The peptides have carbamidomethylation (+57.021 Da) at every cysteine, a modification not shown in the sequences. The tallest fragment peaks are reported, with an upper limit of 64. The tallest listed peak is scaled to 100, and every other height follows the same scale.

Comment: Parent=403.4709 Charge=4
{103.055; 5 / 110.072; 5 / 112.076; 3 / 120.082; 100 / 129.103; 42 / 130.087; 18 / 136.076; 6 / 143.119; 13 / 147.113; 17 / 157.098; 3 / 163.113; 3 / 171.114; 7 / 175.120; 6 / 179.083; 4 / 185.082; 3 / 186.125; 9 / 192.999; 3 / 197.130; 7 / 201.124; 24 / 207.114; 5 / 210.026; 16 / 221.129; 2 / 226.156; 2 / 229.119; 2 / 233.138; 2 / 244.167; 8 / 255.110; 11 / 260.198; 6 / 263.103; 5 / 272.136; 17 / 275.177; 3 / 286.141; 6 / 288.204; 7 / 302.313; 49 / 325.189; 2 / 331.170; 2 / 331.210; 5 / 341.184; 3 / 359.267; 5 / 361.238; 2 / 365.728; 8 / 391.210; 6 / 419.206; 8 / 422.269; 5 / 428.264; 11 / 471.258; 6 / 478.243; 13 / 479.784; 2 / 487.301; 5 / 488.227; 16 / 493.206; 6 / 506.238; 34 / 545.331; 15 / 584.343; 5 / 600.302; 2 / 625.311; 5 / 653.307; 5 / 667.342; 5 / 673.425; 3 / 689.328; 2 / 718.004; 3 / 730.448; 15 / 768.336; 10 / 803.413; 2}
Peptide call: DRFSFDLGKGEVIK [secure]
Modified residues: none
Error: +5.0 ppm
Matched intensity: 68%
Bond coverage: 11 of 13
Measured neutral mass: 1609.854 Da
Fragment assignments: 147.11 -> y1 | 260.20 -> y2 | 359.27 -> y3 | 545.33 -> y5 | 673.43 -> y6 | 730.45 -> y7 | 365.73 -> y7^2 | 422.27 -> y8^2 | 479.78 -> y9^2 | 272.14 -> b2 | 419.21 -> b3 | 506.24 -> b4 | 653.31 -> b5 | 768.34 -> b6 | 129.10 -> y1-H2O | 130.09 -> y1-NH3 | 255.11 -> b2-NH3 | 488.23 -> b4-H2O | 391.21 -> a3 | 478.24 -> a4 | 625.31 -> a5 | 143.12 -> int(LG-CO) | 171.11 -> int(LG) | 186.13 -> int(GK) | 201.12 -> int(DL-CO) | 229.12 -> int(DL) | 263.10 -> int(FD) | 286.14 -> int(DLG) | 120.08 -> imm F

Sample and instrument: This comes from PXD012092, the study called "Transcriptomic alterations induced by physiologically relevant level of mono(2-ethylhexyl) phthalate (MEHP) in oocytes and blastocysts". The sample material stems from Bos taurus. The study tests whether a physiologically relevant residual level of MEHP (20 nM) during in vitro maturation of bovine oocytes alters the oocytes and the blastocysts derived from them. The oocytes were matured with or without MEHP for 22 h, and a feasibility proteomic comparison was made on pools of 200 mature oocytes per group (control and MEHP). The sample: material: in vitro matured oocytes (pool of 200). Proteolysis: trypsin. Instrument = Q Exactive.